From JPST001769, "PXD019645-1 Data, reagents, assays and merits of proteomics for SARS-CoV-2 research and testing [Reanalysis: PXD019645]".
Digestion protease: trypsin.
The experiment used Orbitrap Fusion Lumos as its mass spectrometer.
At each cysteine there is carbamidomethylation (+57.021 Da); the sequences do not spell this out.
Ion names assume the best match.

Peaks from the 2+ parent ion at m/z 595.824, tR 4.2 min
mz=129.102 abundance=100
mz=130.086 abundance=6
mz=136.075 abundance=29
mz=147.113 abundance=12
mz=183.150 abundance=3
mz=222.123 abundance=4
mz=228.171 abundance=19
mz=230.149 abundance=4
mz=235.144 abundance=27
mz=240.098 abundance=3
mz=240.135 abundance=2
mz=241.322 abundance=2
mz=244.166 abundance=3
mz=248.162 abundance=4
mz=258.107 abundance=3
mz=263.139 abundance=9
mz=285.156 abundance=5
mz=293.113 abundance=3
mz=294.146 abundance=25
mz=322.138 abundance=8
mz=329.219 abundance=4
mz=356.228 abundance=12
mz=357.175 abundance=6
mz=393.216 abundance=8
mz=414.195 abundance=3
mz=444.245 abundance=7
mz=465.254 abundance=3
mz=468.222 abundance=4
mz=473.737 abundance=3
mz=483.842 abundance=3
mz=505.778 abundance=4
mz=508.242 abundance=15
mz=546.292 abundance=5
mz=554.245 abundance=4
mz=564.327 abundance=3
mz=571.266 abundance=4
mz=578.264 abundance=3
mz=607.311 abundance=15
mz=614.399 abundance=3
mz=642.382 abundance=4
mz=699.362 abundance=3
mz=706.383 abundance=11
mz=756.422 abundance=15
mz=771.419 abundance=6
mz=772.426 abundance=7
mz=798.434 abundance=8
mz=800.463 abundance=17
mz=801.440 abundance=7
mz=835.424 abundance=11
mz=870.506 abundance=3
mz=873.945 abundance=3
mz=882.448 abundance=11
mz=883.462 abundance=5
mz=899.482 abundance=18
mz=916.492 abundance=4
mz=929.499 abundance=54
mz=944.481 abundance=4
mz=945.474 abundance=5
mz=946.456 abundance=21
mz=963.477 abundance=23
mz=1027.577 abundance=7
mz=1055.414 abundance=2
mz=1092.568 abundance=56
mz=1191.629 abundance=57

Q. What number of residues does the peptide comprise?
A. Residues: 10.

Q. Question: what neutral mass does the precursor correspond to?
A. The expression (m/z − 1.00728) × 2 evaluates to 1189.633 Da.

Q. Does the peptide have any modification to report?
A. Yes, specifically oxidation on M9.

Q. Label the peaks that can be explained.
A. 147.113 is y1 +K, 294.146 is y2 +M[Oxidation], 393.216 is y3 +V, 508.242 is y4 +D, 607.311 is y5 +V, 706.383 is y6 +V, 835.424 is y7 +E, 963.477 is y8 +Q, 546.292 is y9++ +K, 228.171 is b2 +VK, 356.228 is b3 +Q, 798.434 is b7, 129.102 is y1-H2O, 130.086 is y1-NH3, 230.149 is y2-CH4SO, 329.219 is y3-CH4SO, 444.245 is y4-CH4SO, 642.382 is y6-CH4SO, 771.419 is y7-CH4SO, 899.482 is y8-CH4SO, 945.474 is y8-H2O, 946.456 is y8-NH3, 473.737 is y8-NH3++, 1027.577 is y9-CH4SO, 357.175 is QEV internal

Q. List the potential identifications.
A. {"VKQEVVDVM[Oxidation]K": "confident"}

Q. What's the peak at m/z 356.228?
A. The identity of the m/z 356.228 peak is b3: the first 3 residues (VKQ), charge 1+.

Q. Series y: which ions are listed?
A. y1, y2, y3, y4, y5, y6, y7, y8 and y9.